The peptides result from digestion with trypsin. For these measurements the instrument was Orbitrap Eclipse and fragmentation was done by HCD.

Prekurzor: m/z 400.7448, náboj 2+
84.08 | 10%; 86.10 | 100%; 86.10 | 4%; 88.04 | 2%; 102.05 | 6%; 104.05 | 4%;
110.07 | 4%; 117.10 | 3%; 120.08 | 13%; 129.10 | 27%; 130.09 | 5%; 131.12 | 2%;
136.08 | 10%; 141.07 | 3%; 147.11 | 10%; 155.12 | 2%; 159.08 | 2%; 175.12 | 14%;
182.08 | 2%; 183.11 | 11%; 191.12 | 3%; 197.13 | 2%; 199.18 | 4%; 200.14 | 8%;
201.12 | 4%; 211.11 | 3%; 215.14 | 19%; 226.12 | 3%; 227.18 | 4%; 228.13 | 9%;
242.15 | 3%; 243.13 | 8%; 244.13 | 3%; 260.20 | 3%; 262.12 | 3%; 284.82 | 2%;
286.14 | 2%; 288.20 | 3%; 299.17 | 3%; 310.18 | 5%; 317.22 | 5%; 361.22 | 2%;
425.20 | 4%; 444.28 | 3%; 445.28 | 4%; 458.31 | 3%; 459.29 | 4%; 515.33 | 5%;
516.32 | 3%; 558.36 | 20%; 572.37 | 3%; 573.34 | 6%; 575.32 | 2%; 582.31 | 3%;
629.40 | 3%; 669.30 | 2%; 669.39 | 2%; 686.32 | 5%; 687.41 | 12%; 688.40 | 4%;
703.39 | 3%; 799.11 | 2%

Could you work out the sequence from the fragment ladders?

Neutral precursor mass: 799.475 Da, from m/z 400.7448 at charge 2+.

In the y series, reading runs from the C-terminus and begins at water plus a proton (19.018):
y1 147.11: +128.09 = K
y2 260.20: +113.09 = L/I
y3 317.22: +57.02 = G
y4 445.28: +128.06 = Q
y5 558.36: +113.08 = L/I
y6 687.41: +129.05 = E
Whole peptide (MH+) minus the last y ion: 113.07 = L/I

Peptide: LELQGIK | calculated mass: 799.480 Da. The ladders do not distinguish L from I.

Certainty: near certain
Fragment annotation: 86.10 = imm L/I, 129.10 = y1-H2O, 558.36 = y5, 215.14 = a2, 687.41 = y6, 84.08 = imm K-NH3, 147.11 = y1, 243.13 = b2, 102.05 = imm E, 317.22 = y3, 130.09 = y1-NH3, 445.28 = y4, 260.20 = y2, 242.15 = internal LQ, 299.17 = internal LQG, 669.39 = y6-H2O